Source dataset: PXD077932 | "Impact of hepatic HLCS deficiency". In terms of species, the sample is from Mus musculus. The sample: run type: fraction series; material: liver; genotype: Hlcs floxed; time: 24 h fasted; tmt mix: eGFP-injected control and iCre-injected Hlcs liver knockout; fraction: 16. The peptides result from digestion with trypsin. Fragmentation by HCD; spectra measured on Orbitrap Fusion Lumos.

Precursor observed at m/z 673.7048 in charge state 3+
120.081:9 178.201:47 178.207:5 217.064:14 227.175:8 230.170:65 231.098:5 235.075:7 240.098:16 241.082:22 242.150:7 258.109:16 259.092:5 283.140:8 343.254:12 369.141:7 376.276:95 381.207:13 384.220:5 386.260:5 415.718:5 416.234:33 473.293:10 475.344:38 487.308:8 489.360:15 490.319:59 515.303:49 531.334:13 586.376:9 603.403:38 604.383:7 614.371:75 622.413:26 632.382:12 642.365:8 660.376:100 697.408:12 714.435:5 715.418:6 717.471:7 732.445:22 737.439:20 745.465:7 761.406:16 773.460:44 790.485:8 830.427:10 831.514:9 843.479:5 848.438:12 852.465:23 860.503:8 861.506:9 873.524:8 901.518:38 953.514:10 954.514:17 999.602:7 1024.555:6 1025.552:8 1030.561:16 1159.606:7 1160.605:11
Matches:
#1 (tmt)-LSTELQEEQELNK(tmt), probability 0.99
Explained intensity: 54%
From protein: BRCA1-associated protein (Brap, Q99MP8)
Residues: 482-494
Observed mass: 2018.093 Da
Order not shown by the fragments: S2-T3
Interpreted peaks: y1 at 376.276, y2 at 490.319, y3 at 603.403, y4 at 732.445, y5 at 860.503, b1 at 343.254, b3 at 531.334, b4 at 660.376, b5 at 773.460, b6 at 901.518, b7 at 1030.561, b8 at 1159.606, y2-17 at 473.293, y3-17 at 586.376, y4-18 at 714.435, y4-17 at 715.418, y5-17 at 843.479, b4-18 at 642.365, a4 at 632.382, a5 at 745.465, a6 at 873.524, TE internal at 231.098, QE-18 internal at 240.098, EE-18 internal at 241.082, LQ internal at 242.150, QE internal at 258.109, EE internal at 259.092, tag ion at 230.170, y5 13C at 861.506
Apparently also in the isolation window: (tmt)-ADVVM(ox)SM(ox)ATDDFVK(tmt) [z=3] - b2 at 416.234, y2 at 475.344, b3 at 515.303, b4 at 614.371, y3 at 622.413, y4 at 737.439, b5 at 761.406, b6 at 848.438, y5 at 852.465, y6 at 953.514, y7 at 1024.555